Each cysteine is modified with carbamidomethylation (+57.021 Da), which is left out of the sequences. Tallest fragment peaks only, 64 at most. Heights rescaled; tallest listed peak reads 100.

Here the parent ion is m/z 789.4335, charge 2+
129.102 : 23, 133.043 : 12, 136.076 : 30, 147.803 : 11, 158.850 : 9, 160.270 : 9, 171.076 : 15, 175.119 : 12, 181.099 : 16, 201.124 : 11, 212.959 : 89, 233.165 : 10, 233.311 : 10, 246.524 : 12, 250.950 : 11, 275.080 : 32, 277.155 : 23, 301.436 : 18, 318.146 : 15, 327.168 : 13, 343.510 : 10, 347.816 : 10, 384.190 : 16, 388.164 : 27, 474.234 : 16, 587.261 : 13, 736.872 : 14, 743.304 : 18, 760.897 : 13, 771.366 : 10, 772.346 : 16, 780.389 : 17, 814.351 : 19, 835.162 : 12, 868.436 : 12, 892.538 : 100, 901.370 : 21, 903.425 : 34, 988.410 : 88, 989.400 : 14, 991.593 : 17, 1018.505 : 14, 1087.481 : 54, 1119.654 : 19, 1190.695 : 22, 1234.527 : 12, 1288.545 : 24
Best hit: CNLAQVPVHAVITR
Chance of being right: 0.90
Other contenders: none in contention
Chemical formula: C68H116N22O19S
Cleavages seen: 6 of 13
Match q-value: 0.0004
Organism: Danio rerio
Order not shown by the fragments: C1-N2, P7-T13
Marked peaks: 133.043 a(1), 175.119 y(1), 275.080 b(2), 388.164 b(3), 587.261 b(5), 892.538 y(8), 991.593 y(9), 1119.654 y(10), 1190.695 y(11)

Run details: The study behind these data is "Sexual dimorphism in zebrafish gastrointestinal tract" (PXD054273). The sample material stems from Danio rerio. Peptides were generated by digestion with trypsin. Recorded with HCD fragmentation (instrument: Q Exactive HF).